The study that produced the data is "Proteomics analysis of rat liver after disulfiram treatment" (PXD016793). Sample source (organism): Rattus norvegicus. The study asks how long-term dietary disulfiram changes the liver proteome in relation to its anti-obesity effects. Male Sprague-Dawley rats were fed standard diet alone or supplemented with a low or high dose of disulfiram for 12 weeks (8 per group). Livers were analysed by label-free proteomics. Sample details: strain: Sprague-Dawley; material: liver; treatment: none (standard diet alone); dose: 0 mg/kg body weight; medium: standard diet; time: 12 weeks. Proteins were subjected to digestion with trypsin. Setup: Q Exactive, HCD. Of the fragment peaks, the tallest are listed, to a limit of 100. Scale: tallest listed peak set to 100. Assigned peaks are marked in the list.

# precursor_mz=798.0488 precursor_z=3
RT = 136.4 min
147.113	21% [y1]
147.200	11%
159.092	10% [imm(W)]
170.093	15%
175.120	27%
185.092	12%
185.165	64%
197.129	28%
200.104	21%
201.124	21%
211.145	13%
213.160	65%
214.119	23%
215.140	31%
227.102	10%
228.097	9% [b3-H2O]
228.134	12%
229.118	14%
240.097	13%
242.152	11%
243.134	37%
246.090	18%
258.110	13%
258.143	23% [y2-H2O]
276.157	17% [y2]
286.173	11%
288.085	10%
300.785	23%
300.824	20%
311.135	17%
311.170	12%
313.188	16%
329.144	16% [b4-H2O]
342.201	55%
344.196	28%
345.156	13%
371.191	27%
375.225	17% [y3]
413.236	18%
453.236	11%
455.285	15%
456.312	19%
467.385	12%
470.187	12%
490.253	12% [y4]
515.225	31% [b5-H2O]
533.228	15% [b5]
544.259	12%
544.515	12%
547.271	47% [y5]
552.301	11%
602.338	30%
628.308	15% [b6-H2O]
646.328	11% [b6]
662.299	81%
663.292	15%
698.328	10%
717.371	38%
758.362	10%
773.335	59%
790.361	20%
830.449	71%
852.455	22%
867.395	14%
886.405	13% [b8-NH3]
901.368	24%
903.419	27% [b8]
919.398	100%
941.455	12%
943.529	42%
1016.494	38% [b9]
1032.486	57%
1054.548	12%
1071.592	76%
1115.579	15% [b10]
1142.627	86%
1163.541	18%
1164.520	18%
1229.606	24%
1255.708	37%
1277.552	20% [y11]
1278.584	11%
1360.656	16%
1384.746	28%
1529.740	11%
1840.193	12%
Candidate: SGTTWIQEIVDMIEQNGDVEK
Reliability: high
Chemical formula: C102H162N26O38S | Observed mass: 2391.125 Da | Residues the ladder does not order: S1-W5, Q7-E8, D11-N16